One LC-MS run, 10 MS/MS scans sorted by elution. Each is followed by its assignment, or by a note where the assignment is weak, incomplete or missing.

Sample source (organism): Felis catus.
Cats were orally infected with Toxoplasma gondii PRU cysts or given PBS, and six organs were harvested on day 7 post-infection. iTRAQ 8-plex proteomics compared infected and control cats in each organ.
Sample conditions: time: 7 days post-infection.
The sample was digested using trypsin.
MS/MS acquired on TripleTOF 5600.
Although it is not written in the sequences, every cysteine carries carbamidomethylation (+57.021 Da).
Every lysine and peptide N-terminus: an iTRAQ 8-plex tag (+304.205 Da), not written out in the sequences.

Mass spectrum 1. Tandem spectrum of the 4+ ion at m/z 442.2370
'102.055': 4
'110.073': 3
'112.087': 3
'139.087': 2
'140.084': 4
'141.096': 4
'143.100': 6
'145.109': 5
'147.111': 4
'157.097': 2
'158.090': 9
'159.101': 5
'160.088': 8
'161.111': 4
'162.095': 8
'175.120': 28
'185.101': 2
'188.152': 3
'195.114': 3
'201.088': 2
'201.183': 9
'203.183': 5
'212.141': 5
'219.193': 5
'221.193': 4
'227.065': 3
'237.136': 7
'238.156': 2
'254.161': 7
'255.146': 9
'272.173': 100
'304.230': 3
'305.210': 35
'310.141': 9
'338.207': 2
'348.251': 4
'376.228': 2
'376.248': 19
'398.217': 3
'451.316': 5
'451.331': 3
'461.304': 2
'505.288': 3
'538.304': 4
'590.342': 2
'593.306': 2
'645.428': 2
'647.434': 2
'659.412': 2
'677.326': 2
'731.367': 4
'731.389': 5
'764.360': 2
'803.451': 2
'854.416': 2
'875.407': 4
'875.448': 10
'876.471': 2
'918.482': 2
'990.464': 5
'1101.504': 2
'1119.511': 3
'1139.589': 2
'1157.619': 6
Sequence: AEDGSPRPAPPDPR
Match probability: 55%
Ions assigned:
- E immonium, 102.055
- R-NH3 immonium, 112.087
- y1-NH3, 158.090
- y1, 175.120
- y3-H2O^2+, 185.101
- y2-H2O, 254.161
- y2-NH3, 255.146
- y2, 272.173
- tag ion, 305.210
- a1, 348.251
- b1, 376.248
- b2, 505.288
- b9^2+, 593.306
- b4, 677.326
- y7-H2O, 731.389
- b5, 764.360

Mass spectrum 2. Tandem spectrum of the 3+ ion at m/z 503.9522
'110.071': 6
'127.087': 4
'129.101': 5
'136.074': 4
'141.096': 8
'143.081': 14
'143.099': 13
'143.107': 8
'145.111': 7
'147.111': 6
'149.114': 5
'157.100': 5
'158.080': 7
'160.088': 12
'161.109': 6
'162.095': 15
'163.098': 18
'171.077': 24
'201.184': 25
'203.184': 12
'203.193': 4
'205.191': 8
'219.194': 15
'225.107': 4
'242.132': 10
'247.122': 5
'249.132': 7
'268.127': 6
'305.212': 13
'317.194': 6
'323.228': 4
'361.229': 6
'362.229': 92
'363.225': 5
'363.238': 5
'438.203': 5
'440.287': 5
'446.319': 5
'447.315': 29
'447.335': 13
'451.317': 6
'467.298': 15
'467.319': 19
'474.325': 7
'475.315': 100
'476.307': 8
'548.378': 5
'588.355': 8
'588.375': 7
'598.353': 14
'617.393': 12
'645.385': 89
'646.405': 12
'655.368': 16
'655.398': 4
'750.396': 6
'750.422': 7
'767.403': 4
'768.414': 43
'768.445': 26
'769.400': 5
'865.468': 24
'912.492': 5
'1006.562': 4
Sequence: not identified

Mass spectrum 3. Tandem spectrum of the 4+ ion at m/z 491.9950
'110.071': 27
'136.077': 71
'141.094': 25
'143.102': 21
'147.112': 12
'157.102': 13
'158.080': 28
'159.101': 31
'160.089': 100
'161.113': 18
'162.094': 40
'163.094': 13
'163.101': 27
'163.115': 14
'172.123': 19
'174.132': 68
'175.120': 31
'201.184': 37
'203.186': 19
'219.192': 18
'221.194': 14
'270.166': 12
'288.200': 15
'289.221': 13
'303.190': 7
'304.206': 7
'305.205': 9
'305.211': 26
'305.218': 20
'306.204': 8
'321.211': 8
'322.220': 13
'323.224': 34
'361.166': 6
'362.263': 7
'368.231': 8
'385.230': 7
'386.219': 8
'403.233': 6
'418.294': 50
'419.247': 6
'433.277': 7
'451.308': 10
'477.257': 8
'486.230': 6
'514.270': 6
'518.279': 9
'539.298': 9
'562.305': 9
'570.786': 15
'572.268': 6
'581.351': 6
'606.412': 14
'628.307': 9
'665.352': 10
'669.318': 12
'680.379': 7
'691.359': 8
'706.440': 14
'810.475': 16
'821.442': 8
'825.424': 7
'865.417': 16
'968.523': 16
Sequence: IYEDGDDDMKR
Match probability: 50%
Ions assigned:
- Y immonium, 136.077
- y1, 175.120
- tag ion, 305.211
- b1, 418.294
- y7^2+, 570.786
- b2, 581.351
- y8^2+, 628.307
- b4, 825.424
- y5, 968.523

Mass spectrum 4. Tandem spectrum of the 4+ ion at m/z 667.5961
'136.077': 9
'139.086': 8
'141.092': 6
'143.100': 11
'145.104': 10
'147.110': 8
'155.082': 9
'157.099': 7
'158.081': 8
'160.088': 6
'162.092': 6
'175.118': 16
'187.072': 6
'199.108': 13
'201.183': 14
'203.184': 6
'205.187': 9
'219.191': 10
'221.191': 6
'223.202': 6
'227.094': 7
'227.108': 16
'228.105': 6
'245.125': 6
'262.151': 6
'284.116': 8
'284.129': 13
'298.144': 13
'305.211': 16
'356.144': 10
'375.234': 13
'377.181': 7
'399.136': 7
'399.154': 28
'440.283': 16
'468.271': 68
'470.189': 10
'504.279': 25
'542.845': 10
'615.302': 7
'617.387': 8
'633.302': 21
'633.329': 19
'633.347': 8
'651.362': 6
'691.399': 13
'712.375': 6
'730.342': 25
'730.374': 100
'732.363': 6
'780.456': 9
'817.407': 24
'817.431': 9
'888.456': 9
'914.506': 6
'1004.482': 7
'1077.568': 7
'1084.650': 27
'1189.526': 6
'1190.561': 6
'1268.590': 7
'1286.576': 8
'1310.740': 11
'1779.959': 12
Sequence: unidentified

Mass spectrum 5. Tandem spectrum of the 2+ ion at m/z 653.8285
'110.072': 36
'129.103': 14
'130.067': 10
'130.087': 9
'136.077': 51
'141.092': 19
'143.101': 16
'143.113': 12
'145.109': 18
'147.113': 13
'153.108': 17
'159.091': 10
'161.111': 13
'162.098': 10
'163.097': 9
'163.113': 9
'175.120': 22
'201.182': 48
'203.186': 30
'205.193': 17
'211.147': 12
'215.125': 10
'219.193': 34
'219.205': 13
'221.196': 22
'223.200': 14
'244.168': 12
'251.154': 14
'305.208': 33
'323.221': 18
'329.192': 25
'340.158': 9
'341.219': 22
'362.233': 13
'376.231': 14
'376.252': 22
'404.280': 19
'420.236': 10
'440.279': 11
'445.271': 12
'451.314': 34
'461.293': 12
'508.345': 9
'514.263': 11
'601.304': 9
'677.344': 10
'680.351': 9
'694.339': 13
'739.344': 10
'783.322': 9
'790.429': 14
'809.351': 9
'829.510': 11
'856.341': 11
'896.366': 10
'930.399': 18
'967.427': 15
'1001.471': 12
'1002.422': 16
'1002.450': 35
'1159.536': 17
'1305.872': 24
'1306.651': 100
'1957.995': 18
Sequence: no reliable match

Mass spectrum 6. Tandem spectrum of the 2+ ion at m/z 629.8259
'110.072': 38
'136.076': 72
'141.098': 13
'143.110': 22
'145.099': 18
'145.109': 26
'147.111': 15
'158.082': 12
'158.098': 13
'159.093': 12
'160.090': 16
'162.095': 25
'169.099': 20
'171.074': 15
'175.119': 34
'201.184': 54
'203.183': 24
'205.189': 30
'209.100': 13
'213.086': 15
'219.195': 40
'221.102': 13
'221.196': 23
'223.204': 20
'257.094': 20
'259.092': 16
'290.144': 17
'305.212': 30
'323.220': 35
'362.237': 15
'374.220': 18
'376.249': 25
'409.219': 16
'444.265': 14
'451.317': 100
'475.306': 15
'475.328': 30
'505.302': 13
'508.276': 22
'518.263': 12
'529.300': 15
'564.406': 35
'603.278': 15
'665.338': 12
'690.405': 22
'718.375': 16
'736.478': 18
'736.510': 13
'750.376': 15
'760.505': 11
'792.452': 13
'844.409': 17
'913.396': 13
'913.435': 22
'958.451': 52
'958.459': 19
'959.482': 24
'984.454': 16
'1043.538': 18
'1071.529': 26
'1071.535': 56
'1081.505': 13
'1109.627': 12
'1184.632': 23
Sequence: no reliable match

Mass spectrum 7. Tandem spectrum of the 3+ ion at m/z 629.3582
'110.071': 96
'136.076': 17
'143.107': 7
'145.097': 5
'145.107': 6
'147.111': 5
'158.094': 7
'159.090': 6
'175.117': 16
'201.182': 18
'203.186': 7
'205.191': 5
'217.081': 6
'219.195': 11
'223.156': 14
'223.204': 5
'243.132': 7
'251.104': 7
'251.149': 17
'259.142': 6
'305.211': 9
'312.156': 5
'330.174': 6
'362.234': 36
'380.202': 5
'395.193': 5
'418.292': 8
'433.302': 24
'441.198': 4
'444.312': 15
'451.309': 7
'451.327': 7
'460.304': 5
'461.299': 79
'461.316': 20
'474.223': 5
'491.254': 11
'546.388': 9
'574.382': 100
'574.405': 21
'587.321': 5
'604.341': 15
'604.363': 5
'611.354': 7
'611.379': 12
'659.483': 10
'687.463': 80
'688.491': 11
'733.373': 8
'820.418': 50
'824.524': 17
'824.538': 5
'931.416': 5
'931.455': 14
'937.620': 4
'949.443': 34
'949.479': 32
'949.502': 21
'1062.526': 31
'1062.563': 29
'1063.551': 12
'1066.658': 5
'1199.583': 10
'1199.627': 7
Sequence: not identified

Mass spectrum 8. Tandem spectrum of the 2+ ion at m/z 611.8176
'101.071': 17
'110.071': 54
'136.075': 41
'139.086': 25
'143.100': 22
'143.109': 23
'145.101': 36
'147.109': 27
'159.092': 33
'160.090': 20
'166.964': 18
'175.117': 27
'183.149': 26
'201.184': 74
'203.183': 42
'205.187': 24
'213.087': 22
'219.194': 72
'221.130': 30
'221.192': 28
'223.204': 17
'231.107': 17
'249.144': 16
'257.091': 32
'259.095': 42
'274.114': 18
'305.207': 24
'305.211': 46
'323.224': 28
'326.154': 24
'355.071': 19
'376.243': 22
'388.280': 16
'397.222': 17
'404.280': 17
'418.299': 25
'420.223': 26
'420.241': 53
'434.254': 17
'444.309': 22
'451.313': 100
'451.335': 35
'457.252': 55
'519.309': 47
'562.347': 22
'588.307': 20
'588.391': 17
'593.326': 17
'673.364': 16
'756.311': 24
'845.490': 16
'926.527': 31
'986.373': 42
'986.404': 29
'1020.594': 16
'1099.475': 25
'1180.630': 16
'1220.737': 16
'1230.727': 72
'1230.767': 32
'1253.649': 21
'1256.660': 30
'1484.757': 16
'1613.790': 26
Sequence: no peptide assigned

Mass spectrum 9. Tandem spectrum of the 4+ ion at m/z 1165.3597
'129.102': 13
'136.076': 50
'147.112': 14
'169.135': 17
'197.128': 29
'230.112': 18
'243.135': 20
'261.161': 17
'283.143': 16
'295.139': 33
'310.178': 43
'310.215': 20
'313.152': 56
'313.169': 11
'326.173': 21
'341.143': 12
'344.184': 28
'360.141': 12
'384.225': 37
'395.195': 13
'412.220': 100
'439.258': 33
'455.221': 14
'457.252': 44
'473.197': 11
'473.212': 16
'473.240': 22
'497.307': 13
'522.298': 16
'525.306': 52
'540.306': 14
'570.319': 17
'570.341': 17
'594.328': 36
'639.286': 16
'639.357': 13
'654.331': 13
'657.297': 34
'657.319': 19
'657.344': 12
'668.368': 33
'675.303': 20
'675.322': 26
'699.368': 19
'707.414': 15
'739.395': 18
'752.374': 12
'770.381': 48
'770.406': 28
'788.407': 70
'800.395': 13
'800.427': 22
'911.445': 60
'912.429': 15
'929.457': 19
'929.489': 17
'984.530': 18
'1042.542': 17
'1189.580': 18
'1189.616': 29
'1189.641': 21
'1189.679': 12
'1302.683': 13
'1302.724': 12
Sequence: unknown

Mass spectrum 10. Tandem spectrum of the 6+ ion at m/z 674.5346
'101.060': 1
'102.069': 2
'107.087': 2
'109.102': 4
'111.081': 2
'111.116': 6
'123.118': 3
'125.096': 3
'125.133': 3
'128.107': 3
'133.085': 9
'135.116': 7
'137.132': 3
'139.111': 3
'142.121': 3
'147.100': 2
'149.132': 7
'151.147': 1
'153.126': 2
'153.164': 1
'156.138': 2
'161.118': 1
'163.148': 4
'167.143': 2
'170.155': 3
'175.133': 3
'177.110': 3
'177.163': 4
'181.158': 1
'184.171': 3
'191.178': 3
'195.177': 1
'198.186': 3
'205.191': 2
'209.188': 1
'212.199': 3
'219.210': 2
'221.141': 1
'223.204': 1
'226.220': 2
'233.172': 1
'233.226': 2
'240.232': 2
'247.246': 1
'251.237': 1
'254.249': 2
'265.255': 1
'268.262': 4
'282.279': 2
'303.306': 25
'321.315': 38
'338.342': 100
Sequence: unidentified